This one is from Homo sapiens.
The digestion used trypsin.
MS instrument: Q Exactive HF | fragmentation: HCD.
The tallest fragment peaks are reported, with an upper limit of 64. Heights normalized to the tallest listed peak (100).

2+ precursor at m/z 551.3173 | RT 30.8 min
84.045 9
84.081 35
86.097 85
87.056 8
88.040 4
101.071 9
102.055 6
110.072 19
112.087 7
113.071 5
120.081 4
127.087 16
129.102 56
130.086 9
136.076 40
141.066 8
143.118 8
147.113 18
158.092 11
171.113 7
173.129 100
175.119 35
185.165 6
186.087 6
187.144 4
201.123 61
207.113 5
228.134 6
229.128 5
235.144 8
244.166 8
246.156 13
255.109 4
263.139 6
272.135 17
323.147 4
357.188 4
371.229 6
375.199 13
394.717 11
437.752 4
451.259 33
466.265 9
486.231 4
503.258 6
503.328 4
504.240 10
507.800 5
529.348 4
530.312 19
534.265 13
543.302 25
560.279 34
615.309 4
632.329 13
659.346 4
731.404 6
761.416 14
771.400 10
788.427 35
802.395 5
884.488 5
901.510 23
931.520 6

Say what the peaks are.
y1 +K 147.113
y3 +NN 375.199
y4 +E 504.240
y6 +VK 731.404
y7 +G 788.427
y7^2 394.717
y8 +L 901.510
y8^2 451.259
y9^2 +L 507.800
b2 +SL 201.123
b4 +LG 371.229
y1-H2O 129.102
y1-NH3 130.086
y3-H2O 357.188
y4-H2O 486.231
y5-NH3 615.309
y7-NH3 771.400
y8-NH3 884.488
a2 173.129
internal-LG-CO 143.118
internal-LG 171.113
imm(E-H2O) 84.045
imm(K-NH3) 84.081
imm(L/I) 86.097
imm(N) 87.056
imm(E) 102.055

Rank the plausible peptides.
SLLGVKENNK - confident

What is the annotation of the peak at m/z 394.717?
The peak at m/z 394.717 comes from y7^2, that is, the last 7 residues (GVKENNK), charge 2+.